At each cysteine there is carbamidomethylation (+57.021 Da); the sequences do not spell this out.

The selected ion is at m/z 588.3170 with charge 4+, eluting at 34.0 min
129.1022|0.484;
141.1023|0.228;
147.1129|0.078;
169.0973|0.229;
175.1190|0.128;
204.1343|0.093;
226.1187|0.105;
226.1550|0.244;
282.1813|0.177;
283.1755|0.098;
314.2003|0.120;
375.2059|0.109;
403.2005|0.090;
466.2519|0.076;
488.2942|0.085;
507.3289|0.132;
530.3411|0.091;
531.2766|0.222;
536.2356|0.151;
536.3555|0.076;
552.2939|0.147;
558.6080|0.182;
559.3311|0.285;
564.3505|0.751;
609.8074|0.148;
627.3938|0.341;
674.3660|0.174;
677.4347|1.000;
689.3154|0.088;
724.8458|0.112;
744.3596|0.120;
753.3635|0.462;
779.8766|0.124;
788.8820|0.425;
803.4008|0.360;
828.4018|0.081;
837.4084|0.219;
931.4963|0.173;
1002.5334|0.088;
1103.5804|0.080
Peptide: LGPKPALPAGTEDTAKEDAANRK [99%]
Modifications: none; Molecular formula: C100H168N30O35; Monoisotopic mass: 2349.2288 Da; Intensity explained: 81%; From protein: Gelsolin (GSN, P06396); Position in protein: 274-296; Organism: Homo sapiens; Measured neutral mass: 2349.239 Da
Peak annotations: y1 at 147.1129, y4 at 488.2942, y5 at 559.3311, y7 at 803.4008, y8 at 931.4963, y8²⁺ at 466.2519, y9 at 1002.5334, y10 at 1103.5804, y10²⁺ at 552.2939, y11²⁺ at 609.8074, y13²⁺ at 724.8458, y14²⁺ at 753.3635, y15²⁺ at 788.8820, y16²⁺ at 837.4084, y16³⁺ at 558.6080, b6 at 564.3505, b7 at 677.4347, y1-H2O at 129.1022, y14-H2O²⁺ at 744.3596, y15-H2O²⁺ at 779.8766, y16-H2O²⁺ at 828.4018, a6 at 536.3555, int PA-CO at 141.1023, int PA at 169.0973, int PAG at 226.1187, int PK at 226.1550, int PAL at 282.1813, int GPK at 283.1755, int PKPAL at 507.3289

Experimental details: Sample source (organism): Homo sapiens. The technique used to fragment the peptides was HCD.